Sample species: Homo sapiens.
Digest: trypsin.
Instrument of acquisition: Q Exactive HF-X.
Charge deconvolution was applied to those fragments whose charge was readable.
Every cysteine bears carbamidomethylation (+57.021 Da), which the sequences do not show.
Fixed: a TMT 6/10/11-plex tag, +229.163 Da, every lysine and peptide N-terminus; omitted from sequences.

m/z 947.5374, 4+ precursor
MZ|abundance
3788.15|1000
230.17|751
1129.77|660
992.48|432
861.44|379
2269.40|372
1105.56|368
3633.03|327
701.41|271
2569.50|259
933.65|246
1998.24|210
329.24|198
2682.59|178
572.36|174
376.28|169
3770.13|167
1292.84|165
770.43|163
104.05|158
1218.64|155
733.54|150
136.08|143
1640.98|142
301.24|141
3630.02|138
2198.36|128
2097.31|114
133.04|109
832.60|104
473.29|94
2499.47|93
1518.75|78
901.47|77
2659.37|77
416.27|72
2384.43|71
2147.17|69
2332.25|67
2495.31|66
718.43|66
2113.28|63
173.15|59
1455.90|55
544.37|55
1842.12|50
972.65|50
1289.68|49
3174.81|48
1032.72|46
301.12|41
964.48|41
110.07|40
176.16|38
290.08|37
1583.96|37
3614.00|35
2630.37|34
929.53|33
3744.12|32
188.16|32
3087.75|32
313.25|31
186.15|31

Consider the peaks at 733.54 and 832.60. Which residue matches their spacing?
The match is valine (V): gap 99.06, residue mass 99.07.

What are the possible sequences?
1) VSGVECMIIANDATVKGGAYYPVTVKK (confident)

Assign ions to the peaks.
y1	376.28
y2	733.54
y3	832.60
y4	933.65
y5	1032.72
y6	1129.77
y7	1292.84
y8	1455.90
y10	1583.96
y11	1640.98
y12	1998.24
y13	2097.31
y14	2198.36
y15	2269.40
y16	2384.43
y18	2569.50
y19	2682.59
b1	329.24
b2	416.27
b3	473.29
b4	572.36
b5	701.41
b6	861.44
b7	992.48
b8	1105.56
b9	1218.64
b10	1289.68
b12	1518.75
b16	2147.17
b19	2332.25
b20	2495.31
a1	301.24
a4	544.37
a7	964.48
internal EC	290.08
internal AND	301.12
immonium M	104.05
immonium C(cam)	133.04
immonium Y	136.08
cleaved tag	230.17